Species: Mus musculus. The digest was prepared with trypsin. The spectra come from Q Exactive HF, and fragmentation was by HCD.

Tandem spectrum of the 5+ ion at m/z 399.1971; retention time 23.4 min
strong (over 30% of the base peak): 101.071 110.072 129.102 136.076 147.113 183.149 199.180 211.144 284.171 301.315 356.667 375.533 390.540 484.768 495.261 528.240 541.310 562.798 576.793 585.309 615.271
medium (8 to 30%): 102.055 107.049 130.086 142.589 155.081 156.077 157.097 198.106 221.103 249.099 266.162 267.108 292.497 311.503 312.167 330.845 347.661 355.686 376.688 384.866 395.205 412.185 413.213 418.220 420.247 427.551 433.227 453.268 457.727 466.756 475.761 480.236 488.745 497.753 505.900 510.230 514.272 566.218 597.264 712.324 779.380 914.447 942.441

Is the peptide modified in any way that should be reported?
None to report.

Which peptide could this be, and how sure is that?
PIIEERHGGYQPSDEHK, 0.99

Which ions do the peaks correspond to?
imm(Q) 101.071, imm(E) 102.055, imm(H) 110.072, y1-18 129.102, y1-17 130.086, imm(Y) 136.076, y2(2+) 142.589, y1 147.113, a2 183.149, y3-18(2+) 198.106, b2 211.144, int(EH-18) 249.099, y2-18 266.162, int(EH) 267.108, y2 284.171, b7(3+) 292.497, b8(3+) 311.503, y6-18(2+) 347.661, y6(2+) 356.667, b10(3+) 384.866, y3-18 395.205, y7-17(2+) 412.185, y3 413.213, b11(3+) 427.551, b4 453.268, b8(2+) 466.756, b9(2+) 495.261, y4-18 510.230, y4 528.240, int(PSDEH) 566.218, b10(2+) 576.793, y5-18 597.264, y5 615.271, y6 712.324

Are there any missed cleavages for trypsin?
1; cleavage was missed after R6.